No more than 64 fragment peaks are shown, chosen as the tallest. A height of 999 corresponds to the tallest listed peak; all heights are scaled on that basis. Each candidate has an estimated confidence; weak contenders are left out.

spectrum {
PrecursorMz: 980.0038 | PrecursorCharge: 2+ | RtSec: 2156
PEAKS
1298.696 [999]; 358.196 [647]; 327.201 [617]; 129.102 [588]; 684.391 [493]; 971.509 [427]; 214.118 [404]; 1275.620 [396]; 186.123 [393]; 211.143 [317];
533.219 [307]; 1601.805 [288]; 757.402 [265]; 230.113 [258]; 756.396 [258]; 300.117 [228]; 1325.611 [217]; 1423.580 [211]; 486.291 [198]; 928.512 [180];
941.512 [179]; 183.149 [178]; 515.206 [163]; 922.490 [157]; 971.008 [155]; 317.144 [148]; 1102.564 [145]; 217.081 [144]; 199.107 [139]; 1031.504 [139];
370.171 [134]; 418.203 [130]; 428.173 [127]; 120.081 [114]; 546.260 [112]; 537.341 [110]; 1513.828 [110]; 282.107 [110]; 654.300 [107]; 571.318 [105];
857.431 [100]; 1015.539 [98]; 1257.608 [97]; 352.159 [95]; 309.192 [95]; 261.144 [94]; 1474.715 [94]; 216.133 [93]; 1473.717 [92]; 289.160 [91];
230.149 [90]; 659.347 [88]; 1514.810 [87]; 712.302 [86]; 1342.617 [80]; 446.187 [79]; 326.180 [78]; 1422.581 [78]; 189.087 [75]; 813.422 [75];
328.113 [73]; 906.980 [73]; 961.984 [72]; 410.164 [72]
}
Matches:
- DTTQSKPVSSPFPTKPLE (confidence 0.99)
Modifications: none | Error: -3.4 ppm | Cleavages seen: 12 of 17 | Source protein: Nuclear pore complex protein Nup50 (NUP50, Q9UKX7) | Protein's organism: Homo sapiens | Order not fixed by the main ion series: T3-Q4, P7-V8, P11-F12, P13-T14, L17-E18
Peak annotations:
261.144  y2 +LE
358.196  y3 +P
486.291  y4 +K
684.391  y6 +PT
928.512  y8 +PF
1015.539  y9 +S
1298.696  y12 +PVS
1513.828  y14 +SK
922.490  y17(2+) +TTQ
217.081  b2 +DT
446.187  b4 +TQ
533.219  b5 +S
857.431  b8 +KPV
1031.504  b10 +SS
1275.620  b12 +PF
1473.717  b14 +PT
1601.805  b15 +K
300.117  b3-H2O
428.173  b4-H2O
515.206  b5-H2O
1257.608  b12-H2O
189.087  a2
183.149  int. PL-CO
199.107  int. PT
211.143  int. PL
216.133  int. SK
230.113  int. TQ
230.149  int. TK
309.192  int. PTK-H2O
317.144  int. TQS
327.201  int. PTK
537.341  int. PTKPL
571.318  int. PFPTK
120.081  immonium F
1474.715  b14 13C

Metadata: Sample origin: Homo sapiens. Which fragmentation method? HCD.